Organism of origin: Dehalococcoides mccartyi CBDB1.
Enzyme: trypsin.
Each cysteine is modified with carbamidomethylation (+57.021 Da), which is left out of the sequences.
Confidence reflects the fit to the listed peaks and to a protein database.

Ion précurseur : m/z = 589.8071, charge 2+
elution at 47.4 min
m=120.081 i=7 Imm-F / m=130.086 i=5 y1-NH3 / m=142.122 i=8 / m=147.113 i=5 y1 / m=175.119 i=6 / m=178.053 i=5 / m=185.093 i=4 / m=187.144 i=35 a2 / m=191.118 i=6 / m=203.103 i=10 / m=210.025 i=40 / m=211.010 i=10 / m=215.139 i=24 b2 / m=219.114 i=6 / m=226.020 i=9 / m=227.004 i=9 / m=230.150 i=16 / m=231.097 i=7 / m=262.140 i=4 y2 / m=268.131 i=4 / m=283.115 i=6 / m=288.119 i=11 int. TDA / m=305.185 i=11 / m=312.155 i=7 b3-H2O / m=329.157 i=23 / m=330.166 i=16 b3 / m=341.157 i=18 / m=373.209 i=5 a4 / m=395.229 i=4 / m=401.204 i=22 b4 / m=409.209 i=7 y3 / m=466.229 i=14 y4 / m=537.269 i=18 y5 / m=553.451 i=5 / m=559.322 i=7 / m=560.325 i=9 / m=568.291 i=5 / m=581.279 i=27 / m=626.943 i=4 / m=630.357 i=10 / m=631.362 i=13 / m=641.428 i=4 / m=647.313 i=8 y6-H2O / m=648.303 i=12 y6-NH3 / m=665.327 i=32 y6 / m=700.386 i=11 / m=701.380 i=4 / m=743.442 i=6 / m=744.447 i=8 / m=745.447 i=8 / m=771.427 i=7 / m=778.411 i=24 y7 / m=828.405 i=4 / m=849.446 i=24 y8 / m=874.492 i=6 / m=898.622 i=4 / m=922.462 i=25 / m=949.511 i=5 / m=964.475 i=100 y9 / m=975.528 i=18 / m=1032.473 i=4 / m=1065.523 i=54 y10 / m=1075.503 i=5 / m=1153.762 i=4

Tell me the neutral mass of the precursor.
Taking the proton mass 1.00728 off the m/z and then multiplying by 2 gives 1177.600 Da.

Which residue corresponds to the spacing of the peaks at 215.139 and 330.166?
Observed 115.027, residue mass 115.027, matched to aspartate (D).

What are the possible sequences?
{"ITDAIQAGFDK": "99%"}

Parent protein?
DNA-directed RNA polymerase subunit beta' (rpoC, Q3ZX00), residues 735 to 745.